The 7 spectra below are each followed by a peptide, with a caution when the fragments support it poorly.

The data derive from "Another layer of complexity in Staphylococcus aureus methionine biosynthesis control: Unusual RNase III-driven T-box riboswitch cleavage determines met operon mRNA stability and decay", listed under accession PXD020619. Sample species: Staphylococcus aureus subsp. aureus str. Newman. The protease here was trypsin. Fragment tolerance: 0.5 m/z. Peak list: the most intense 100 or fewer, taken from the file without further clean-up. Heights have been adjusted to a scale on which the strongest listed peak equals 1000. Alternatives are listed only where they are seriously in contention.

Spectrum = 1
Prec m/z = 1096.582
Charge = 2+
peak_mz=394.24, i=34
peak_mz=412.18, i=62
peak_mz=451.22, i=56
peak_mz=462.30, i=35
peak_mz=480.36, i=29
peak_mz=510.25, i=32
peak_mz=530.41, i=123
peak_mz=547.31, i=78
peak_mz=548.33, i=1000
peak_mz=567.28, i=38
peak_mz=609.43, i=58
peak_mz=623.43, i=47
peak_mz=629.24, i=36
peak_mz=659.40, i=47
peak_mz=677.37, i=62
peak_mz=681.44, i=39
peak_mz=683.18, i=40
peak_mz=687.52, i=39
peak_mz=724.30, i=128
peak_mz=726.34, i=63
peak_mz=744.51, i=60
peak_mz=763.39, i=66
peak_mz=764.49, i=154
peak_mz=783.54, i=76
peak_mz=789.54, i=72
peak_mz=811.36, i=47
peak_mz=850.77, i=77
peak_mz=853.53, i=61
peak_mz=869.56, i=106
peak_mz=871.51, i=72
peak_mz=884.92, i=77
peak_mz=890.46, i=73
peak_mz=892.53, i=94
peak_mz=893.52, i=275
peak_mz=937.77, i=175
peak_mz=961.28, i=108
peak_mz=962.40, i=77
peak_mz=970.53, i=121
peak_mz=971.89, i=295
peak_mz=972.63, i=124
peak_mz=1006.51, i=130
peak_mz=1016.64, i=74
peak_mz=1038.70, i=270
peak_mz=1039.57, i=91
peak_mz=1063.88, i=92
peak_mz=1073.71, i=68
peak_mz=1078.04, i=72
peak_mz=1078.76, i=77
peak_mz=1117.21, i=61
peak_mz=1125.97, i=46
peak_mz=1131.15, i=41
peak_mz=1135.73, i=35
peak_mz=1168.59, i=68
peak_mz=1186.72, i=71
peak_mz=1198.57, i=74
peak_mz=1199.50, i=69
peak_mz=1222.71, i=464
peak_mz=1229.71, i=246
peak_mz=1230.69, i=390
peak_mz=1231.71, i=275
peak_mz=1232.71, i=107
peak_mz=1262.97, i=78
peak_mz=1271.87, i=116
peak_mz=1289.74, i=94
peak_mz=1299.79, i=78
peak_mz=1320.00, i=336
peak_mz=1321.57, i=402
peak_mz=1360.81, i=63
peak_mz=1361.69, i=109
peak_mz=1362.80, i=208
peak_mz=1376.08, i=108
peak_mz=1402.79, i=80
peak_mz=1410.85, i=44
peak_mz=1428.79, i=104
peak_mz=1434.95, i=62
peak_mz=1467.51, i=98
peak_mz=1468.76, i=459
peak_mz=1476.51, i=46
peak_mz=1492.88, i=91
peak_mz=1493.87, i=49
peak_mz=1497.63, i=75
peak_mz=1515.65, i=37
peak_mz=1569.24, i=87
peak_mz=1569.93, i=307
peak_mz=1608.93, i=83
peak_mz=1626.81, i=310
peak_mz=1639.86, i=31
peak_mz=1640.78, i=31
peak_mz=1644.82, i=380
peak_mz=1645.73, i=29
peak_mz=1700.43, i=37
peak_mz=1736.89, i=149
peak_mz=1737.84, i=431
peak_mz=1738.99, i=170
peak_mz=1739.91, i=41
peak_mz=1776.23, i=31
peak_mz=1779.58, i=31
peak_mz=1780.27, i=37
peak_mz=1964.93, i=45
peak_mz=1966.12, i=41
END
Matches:
1) LLEGPITFVESIESEPPAQK[+8.0142] (almost certain, 98%)
Share of listed intensity explained: 44%; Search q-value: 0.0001; From protein: Uncharacterized protein (NWMN_1528, A0A0H3K8V5); Order not shown by the fragments: L1-G4, P17-K20
Labelled peaks:
ion	m/z
y4	451.22
b5	510.25
y5-H2O	530.41
y10^2+	547.31
y5	548.33
b6	623.43
y6-H2O	659.40
y6	677.37
b7	724.30
y7	764.49
b8-H2O	853.53
b8	871.51
y16^2+	890.46
y8	893.52
b9	970.53
y9	1006.51
b11-H2O	1168.59
b11	1186.72
y11	1222.71
b12	1299.79
y12	1321.57
b13-H2O	1410.85
b13	1428.79
y13	1468.76
b14-H2O	1497.63
b14	1515.65
y14	1569.93
b15-H2O	1626.81
b15	1644.82
b15 isotope	1645.73

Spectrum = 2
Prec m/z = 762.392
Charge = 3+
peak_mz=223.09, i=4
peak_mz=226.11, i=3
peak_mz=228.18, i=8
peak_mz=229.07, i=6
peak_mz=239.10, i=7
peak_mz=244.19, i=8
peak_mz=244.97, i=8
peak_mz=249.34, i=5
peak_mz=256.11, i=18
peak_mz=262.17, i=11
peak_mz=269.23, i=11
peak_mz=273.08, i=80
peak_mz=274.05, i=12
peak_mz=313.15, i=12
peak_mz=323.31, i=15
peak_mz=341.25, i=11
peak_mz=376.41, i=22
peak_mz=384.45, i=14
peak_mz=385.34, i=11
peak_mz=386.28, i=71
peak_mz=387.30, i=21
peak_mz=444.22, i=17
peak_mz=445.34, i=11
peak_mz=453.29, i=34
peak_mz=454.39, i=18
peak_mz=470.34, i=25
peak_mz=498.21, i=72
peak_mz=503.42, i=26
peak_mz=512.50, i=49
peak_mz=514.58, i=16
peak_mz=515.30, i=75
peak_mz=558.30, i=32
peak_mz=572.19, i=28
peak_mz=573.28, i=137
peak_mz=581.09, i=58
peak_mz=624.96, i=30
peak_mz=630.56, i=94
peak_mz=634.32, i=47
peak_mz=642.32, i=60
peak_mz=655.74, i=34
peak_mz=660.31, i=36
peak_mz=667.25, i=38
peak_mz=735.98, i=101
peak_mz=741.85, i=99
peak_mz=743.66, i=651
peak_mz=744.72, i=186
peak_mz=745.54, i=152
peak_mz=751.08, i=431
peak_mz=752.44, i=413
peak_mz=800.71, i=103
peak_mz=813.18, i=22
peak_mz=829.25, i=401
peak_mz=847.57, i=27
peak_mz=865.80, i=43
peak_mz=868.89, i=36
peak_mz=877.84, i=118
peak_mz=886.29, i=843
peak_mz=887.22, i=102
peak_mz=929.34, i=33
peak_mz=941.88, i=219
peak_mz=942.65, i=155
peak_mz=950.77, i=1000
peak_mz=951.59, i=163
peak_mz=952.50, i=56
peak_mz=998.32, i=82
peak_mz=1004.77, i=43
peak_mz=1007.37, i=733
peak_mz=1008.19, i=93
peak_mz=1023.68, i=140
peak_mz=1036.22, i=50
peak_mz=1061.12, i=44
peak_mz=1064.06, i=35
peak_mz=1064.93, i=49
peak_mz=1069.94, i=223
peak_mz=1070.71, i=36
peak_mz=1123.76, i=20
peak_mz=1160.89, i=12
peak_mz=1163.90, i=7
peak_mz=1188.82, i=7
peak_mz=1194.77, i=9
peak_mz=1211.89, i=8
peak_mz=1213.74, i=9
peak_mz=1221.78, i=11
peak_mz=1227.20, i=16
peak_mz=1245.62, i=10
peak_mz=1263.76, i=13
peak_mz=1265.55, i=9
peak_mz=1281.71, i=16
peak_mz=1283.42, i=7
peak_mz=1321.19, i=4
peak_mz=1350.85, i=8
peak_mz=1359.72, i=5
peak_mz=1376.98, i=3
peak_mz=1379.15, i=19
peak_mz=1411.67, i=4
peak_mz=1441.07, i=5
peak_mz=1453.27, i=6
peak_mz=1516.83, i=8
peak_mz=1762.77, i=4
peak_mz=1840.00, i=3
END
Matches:
1) [+57.0215]-TNLENGNPEVHPGPTLLNVGR (more likely than not, 70%)
Labelled peaks:
ion	m/z
b2	273.08
b3	386.28
b3 isotope	387.30
b4-NH3	498.21
y10-H2O^2+	503.42
y10^2+	512.50
b4	515.30
y5	558.30
y11^2+	581.09
y12^2+	630.56
y18^3+	634.32
y14^2+	743.66
y15^2+	800.71
y16^2+	829.25
y17-NH3^2+	877.84
y17^2+	886.29
y18-H2O^2+ or y18-NH3^2+	941.88
y18^2+	950.77
y19^2+	1007.37
y10	1023.68
y20^2+	1064.06

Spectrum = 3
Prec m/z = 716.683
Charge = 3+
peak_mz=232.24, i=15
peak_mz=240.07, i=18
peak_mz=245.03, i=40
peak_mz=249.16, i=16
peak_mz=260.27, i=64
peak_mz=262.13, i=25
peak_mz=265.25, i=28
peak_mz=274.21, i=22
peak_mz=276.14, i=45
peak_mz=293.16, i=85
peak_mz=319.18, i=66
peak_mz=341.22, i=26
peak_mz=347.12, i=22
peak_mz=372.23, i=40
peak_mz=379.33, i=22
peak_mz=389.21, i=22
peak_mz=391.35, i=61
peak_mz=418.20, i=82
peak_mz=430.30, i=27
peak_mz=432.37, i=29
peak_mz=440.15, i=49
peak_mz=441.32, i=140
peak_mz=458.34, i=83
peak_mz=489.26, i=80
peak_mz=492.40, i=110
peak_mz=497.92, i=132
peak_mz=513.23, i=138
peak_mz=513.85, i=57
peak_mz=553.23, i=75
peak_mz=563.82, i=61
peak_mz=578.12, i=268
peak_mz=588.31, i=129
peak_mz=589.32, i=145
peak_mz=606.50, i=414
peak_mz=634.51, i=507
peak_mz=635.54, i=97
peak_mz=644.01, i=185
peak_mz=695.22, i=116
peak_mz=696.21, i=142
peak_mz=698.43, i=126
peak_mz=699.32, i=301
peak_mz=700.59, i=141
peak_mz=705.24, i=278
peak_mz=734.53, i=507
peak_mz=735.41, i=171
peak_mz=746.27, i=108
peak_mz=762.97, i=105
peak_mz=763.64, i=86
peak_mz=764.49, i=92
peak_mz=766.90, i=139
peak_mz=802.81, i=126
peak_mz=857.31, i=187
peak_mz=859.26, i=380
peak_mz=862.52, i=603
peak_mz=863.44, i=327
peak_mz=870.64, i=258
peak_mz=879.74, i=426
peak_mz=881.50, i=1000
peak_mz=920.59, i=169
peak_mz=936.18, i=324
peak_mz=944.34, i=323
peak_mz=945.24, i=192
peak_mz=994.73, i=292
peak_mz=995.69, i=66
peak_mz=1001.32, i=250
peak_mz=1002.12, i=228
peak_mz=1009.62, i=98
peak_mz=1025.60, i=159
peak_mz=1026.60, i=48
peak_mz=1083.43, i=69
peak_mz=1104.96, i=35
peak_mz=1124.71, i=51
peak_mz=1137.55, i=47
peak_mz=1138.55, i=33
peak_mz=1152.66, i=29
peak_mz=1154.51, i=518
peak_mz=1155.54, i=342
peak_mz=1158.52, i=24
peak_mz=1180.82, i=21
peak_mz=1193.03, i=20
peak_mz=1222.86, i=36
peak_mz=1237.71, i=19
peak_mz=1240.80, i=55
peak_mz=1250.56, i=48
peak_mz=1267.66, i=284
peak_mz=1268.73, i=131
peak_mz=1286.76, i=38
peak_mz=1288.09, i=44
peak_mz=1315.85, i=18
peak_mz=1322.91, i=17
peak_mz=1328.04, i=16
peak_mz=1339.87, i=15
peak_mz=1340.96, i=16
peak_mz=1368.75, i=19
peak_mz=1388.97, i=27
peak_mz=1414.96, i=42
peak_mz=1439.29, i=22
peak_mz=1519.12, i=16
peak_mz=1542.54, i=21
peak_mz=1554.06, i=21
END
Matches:
1) [+57.0215]-FNVSEEVYEIFQNTMLK (more likely than not, 70%)
Labelled peaks:
ion	m/z
y2	260.27
b2	319.18
y3	391.35
b3	418.20
y7^2+	441.32
y4	492.40
y8^2+	497.92
b8^2+	513.23
b9^2+	578.12
y5-H2O	588.31
y5	606.50
b5 or b10^2+	634.51
y10^2+	644.01
b11-H2O^2+	699.32
y6	734.53
y6 isotope	735.41
b12-H2O^2+	762.97
b7	862.52
b7 isotope	863.44
b14-H2O^2+	870.64
b14^2+	879.74
y7	881.50
b15-H2O^2+	936.18
y8	994.73
y8 isotope	995.69
b8	1025.60
b8 isotope	1026.60
b9-NH3	1137.55
b9-NH3 isotope	1138.55
b9	1154.51
b9 isotope	1155.54
b10	1267.66
b10 isotope	1268.73
y10	1286.76
b11	1414.96

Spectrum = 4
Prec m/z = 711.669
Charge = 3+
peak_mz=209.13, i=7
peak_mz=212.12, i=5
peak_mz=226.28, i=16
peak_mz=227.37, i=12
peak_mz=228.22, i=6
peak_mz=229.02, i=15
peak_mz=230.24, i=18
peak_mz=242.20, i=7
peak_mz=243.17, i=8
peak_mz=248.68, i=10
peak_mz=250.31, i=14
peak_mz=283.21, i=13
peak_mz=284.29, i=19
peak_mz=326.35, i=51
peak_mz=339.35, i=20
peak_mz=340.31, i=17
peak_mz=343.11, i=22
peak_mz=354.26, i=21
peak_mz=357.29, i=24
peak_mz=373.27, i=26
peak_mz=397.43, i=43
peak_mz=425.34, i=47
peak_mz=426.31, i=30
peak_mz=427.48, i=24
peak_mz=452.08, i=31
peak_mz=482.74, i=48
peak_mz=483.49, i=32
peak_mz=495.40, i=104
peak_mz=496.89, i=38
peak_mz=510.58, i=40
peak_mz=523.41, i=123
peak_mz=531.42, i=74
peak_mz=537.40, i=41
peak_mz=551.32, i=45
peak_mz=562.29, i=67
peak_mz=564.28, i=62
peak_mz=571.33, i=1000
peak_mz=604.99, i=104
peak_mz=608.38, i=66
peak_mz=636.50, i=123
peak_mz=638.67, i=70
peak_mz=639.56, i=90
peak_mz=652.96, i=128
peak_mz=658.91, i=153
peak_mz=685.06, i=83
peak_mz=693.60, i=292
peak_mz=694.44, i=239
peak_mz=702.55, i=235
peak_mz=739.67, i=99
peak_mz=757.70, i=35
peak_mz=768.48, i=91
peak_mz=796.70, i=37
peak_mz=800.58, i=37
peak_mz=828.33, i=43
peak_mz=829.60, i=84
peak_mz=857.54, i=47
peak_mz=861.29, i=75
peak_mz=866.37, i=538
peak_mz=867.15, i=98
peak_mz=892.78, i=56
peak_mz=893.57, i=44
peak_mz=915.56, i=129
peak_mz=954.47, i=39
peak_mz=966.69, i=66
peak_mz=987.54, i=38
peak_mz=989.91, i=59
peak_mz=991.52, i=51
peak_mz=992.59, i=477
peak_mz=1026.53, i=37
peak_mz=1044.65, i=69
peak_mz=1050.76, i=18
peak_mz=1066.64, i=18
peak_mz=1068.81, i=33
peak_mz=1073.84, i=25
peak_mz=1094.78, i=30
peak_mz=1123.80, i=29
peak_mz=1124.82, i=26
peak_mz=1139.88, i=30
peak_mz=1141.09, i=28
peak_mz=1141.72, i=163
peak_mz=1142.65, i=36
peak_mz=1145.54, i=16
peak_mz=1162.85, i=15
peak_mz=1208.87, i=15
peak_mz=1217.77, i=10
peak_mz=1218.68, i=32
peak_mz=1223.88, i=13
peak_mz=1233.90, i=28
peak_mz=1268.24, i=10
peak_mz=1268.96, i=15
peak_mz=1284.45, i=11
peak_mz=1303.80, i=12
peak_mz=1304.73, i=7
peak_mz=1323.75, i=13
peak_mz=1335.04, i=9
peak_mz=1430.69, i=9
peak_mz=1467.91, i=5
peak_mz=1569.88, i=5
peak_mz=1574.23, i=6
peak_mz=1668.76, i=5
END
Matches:
1) VK[+8.0142]GNC[+57.0215]DFYPEFENEAVAK[+8.0142] (almost certain, 99%)
Share of listed intensity explained: 37%; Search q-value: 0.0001; From protein: Phosphoesterase (NWMN_1065, A0A0H3K885); Order not shown by the fragments: V1-F7, N13-V16, A17-K18
Labelled peaks:
ion	m/z
b8^2+	496.89
y10^2+	571.33
y6	639.56
y11^2+	652.96
b12-NH3^2+	739.67
y7	768.48
b7	829.60
y8	915.56
b16^2+	954.47
b8	992.59
y9	1044.65
y10	1141.72
y10 isotope	1142.65
b10	1218.68

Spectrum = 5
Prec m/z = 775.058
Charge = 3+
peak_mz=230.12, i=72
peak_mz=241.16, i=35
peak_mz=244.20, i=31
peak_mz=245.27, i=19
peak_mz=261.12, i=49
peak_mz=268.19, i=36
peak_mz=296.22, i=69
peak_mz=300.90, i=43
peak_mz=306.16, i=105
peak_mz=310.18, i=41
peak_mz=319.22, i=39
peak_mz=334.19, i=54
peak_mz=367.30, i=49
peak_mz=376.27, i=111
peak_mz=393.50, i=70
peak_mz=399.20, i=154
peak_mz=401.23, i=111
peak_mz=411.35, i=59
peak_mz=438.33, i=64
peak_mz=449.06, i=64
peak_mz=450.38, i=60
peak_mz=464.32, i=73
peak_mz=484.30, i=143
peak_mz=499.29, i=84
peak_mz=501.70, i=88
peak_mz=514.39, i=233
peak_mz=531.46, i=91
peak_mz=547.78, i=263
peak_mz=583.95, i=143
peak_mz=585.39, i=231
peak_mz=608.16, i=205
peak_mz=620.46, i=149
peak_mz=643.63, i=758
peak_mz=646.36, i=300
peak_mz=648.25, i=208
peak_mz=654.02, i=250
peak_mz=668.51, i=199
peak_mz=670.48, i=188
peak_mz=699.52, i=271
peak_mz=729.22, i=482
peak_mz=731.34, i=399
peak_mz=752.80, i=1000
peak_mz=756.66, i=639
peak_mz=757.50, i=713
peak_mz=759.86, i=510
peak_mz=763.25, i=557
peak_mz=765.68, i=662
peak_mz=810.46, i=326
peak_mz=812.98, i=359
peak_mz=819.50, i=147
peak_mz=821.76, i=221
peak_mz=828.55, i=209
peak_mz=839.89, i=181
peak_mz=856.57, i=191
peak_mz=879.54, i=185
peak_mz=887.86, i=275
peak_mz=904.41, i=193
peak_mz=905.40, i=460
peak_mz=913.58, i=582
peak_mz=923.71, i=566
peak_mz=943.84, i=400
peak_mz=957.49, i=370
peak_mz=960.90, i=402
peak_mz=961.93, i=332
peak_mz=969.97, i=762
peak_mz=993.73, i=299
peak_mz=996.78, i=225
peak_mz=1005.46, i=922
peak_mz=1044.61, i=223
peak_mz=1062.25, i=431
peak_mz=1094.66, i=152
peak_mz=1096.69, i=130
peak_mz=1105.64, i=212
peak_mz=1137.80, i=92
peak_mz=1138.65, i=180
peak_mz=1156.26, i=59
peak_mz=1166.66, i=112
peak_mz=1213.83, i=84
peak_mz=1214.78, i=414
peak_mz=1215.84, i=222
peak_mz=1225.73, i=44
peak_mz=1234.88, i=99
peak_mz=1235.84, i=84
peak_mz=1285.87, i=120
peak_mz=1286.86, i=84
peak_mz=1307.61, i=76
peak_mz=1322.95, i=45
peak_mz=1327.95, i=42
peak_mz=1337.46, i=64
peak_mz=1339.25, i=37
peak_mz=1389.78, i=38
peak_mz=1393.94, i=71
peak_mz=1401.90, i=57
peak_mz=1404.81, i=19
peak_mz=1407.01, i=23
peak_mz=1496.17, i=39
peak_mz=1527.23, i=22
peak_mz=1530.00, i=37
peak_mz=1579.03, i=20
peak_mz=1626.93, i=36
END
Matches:
1) LSLALNNAHMTLTDENAITDR[+10.0083] (almost certain, 99%)
Share of listed intensity explained: 28%; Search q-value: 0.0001; From protein: DNA repair protein RecN (recN, A0A0H3KCW4); Order not shown by the fragments: N7-H9, M10-T11, T13-D14, T19-R21
Labelled peaks:
ion	m/z
b3-H2O	296.22
b4-H2O	367.30
y3	401.23
y4	514.39
b11^2+	583.95
y5	585.39
y6	699.52
b15^2+	812.98
y7	828.55
y15^2+	856.57
y16-H2O^2+	904.41
b17^2+	905.40
y16^2+	913.58
y17^2+	969.97
y18^2+	1005.46
y9	1044.61
y19^2+	1062.25
y20-H2O^2+	1096.69
y20^2+	1105.64
b11	1166.66
y12	1389.78

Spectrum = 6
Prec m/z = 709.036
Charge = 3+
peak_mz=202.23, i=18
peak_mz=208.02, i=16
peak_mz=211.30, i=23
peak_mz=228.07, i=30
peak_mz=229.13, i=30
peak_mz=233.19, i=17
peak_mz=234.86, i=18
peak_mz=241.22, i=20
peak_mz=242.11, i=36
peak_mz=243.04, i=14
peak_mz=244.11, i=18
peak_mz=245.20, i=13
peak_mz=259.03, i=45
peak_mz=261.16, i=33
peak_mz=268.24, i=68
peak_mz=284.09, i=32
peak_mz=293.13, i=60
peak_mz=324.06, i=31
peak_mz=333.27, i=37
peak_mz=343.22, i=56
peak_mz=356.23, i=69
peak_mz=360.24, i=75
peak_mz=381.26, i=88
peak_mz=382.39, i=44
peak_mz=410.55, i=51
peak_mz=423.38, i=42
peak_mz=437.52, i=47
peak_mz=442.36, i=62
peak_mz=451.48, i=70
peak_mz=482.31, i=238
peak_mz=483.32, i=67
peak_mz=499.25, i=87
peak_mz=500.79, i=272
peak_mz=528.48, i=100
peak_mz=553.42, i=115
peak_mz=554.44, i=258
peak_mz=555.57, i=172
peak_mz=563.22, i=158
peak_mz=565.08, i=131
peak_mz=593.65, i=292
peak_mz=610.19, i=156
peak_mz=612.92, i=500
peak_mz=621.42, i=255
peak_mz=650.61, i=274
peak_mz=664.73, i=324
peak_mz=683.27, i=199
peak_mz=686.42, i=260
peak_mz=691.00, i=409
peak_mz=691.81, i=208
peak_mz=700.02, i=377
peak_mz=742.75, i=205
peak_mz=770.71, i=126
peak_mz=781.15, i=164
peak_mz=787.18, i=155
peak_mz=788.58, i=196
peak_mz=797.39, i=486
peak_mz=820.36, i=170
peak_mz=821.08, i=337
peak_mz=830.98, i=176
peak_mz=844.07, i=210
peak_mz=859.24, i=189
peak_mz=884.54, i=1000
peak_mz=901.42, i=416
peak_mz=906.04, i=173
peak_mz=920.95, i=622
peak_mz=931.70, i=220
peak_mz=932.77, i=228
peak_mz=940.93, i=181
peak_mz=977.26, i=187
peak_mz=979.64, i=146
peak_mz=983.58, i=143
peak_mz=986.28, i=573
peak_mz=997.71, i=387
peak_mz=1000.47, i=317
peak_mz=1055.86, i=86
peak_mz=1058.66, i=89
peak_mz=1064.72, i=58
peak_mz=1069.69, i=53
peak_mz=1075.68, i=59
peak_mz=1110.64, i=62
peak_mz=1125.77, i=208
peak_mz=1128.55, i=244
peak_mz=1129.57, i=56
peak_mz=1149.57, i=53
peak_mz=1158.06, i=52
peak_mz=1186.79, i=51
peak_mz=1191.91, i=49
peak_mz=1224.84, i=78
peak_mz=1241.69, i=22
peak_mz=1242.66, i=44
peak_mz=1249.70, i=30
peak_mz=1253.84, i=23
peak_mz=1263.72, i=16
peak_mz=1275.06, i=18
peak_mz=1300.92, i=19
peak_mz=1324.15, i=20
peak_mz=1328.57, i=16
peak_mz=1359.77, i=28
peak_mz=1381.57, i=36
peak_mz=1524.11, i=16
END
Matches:
1) QIMEDNGLVQISDEATLLK[+8.0142] (almost certain, 99%)
Share of listed intensity explained: 47%; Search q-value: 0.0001; From protein: Aspartyl/glutamyl-tRNA(Asn/Gln) amidotransferase subunit B (gatB, A6QIC7); Order not shown by the fragments: Q1-I2, M3-L8, D13-E14
Labelled peaks:
ion	m/z
b2	242.11
y2	268.24
b3-NH3	356.23
y3	381.26
y4	482.31
y4 isotope	483.32
y9^2+	499.25
b9^2+	500.79
y5	553.42
y10-H2O^2+	554.44
y10^2+	563.22
b10^2+	565.08
y11^2+	612.92
b11^2+	621.42
b12^2+	664.73
b14^2+	787.18
y7	797.39
y8	884.54
b8	901.42
b18-H2O^2+	977.26
b18^2+	986.28
y9	997.71
b9	1000.47
y10	1125.77
b10	1128.55
b10 isotope	1129.57
y11	1224.84
b11	1241.69
b12	1328.57

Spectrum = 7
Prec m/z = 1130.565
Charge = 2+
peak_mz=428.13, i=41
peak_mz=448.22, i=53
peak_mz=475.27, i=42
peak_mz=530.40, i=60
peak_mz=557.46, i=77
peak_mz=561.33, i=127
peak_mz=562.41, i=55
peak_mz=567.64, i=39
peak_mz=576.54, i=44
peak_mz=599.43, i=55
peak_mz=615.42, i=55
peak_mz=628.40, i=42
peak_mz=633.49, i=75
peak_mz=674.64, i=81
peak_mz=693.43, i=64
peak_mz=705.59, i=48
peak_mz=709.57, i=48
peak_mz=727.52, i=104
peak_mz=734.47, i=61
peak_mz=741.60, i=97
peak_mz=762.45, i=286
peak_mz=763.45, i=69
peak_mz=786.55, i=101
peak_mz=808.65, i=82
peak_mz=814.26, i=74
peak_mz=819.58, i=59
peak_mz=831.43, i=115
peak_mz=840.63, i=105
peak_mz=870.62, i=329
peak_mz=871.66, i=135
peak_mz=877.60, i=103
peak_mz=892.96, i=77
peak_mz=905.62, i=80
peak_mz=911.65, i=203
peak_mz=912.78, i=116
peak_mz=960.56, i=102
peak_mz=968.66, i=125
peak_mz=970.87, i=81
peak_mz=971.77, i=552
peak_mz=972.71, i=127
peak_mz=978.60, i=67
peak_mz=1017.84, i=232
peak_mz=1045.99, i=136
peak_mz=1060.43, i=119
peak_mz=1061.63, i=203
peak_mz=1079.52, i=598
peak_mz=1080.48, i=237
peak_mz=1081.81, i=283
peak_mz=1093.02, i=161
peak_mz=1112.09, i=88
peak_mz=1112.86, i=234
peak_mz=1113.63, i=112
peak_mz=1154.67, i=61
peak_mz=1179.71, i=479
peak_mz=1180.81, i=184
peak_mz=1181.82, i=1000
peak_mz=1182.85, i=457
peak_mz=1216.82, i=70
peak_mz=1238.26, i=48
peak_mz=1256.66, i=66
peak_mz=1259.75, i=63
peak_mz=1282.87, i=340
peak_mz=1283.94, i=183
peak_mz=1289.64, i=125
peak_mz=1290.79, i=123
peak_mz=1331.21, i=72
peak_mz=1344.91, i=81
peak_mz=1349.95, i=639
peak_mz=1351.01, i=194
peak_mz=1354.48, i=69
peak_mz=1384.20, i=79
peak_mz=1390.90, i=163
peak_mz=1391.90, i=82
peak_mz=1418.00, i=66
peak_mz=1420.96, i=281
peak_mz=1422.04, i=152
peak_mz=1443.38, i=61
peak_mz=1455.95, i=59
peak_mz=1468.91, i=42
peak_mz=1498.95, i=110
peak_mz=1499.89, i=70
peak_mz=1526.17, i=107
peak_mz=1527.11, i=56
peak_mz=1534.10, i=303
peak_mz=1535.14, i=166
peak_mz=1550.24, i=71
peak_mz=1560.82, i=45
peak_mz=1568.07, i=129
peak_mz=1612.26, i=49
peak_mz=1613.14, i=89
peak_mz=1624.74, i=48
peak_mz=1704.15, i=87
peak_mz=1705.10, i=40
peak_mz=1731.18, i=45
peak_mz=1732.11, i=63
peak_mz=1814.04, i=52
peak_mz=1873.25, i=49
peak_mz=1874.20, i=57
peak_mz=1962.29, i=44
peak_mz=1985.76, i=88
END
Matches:
1) [+26.0157]-LGYDTGESETPITPVIIGDEK (highly likely, 85%)
Share of listed intensity explained: 43%; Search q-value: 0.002; From protein: Putative pyridoxal phosphate-dependent acyltransferase (SAV0550, P60121); Order not shown by the fragments: L1-D4, S8-E9, P11-I12, P14-V15, G18-K21
Labelled peaks:
ion	m/z
y4	448.22
b4	475.27
y5	561.33
y5 isotope	562.41
b5	576.54
b6-H2O	615.42
b6	633.49
y6	674.64
a7	734.47
b7	762.45
b7 isotope	763.45
b8-H2O	831.43
y8	870.62
y8 isotope	871.66
b9-H2O	960.56
y9	971.77
y9 isotope	972.71
b9	978.60
b10	1079.52
b10 isotope	1080.48
y11	1181.82
y11 isotope	1182.85
y12	1282.87
y12 isotope	1283.94
b12	1289.64
b12 isotope	1290.79
b13	1390.90
b13 isotope	1391.90
y14	1498.95
y14 isotope	1499.89